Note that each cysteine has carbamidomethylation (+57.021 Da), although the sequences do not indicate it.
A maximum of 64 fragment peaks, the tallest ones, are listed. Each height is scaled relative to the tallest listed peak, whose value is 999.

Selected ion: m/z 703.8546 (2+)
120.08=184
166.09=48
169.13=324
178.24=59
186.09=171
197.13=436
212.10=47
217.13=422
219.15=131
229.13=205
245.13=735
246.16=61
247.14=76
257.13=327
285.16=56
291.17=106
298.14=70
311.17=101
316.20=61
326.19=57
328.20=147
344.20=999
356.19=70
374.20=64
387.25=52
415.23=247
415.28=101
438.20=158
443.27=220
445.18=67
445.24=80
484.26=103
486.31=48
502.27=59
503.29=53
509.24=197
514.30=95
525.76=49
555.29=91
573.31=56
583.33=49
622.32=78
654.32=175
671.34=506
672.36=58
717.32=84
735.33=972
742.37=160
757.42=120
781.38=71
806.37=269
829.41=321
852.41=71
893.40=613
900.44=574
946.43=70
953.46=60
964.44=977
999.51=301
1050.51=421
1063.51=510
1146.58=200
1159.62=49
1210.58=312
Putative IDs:
  VPFVASAPEAM(ox)SGK (confident)
Modifications: oxidation on M11 | Calculated monoisotopic mass: 1405.6912 Da | Mass error: +2.5 ppm | Cleavages seen: 10 of 13 | Neutral mass: 1405.695 Da | Residues the ladder does not order: P8-E9, S12-K14
Peaks accounted for:
ion	m/z
Imm-F	120.08
a(2)	169.13
b(2)	197.13
internal PF-CO	217.13
internal FV-CO	219.15
internal PF	245.13
internal FV	247.14
y(3)	291.17
internal APE	298.14
a(3)	316.20
b(3)-H2O	326.19
b(3)	344.20
y(4)-CH4SO	374.20
internal PFVA	415.23
y(4)	438.20
b(4)	443.27
internal PEAM(ox)	445.18
y(5)-CH4SO	445.24
a(5)	486.31
y(5)	509.24
b(5)	514.30
b(6)-H2O	583.33
y(13)-CH4SO++	622.32
y(13)++	654.32
y(7)-CH4SO	671.34
y(7)-H2O	717.32
y(7)	735.33
y(8)-CH4SO	742.37
y(8)	806.37
y(9)-CH4SO	829.41
y(9)	893.40
y(10)-CH4SO	900.44
y(10)-H2O	946.43
y(10)	964.44
y(11)-CH4SO	999.51
y(11)	1063.51
y(12)-CH4SO	1146.58
y(12)	1210.58
Apparently also in the isolation window: AGGAVPTAYDQIDK (2+, m/z 703.35): b(3) 186.09, b(4) 257.13, b(5) 356.19, y(6) 781.38, y(7) 852.41, y(8) 953.46, y(9) 1050.51

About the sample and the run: Sample organism: Moorella thermoacetica ATCC 39073. The peptides result from digestion with trypsin. Acquisition details: instrument Orbitrap Fusion Lumos, fragmentation HCD.